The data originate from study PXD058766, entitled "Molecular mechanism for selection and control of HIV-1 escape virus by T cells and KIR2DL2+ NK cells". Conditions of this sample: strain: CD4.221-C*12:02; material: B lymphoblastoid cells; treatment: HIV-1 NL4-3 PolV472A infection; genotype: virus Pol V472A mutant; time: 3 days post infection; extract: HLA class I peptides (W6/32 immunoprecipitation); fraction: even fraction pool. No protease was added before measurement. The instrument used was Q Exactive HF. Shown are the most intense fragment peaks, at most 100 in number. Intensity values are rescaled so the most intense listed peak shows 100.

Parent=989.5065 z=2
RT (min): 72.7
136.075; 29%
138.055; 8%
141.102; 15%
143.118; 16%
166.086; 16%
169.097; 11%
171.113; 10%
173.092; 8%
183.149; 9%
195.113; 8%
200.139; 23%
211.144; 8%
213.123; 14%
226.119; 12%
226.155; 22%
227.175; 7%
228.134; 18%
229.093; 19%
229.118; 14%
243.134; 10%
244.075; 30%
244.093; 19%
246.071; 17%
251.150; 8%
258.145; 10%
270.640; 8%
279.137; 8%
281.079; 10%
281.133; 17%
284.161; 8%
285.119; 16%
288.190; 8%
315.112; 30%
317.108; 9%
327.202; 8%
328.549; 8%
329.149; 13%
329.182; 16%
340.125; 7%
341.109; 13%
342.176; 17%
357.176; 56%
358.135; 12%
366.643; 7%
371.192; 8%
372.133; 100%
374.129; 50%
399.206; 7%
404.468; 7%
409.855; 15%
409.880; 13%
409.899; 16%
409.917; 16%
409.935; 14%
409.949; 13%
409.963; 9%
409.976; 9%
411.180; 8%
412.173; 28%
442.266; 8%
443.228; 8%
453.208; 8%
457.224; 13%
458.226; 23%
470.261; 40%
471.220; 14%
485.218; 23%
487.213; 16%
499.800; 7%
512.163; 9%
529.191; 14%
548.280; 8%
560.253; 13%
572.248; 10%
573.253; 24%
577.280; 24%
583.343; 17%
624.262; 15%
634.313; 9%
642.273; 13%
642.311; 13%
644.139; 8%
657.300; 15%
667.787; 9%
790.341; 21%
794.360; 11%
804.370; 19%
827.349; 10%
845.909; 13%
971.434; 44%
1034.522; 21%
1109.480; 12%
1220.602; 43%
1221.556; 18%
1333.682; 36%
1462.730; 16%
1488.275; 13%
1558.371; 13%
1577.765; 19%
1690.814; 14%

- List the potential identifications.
  IDQLIEGHQWLENNIGV 99%

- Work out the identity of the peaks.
  288.190 y3, 229.118 b2, 357.176 b3, 470.261 b4, 583.343 b5, 1034.522 b9, 1220.602 b10, 1333.682 b11, 1462.730 b12, 1690.814 b14, 845.909 b14²⁺, 329.182 a3, 442.266 a4

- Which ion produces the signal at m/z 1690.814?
  The m/z 1690.814 peak is b14, meaning the first 14 residues (IDQLIEGHQWLENN), charge 1+.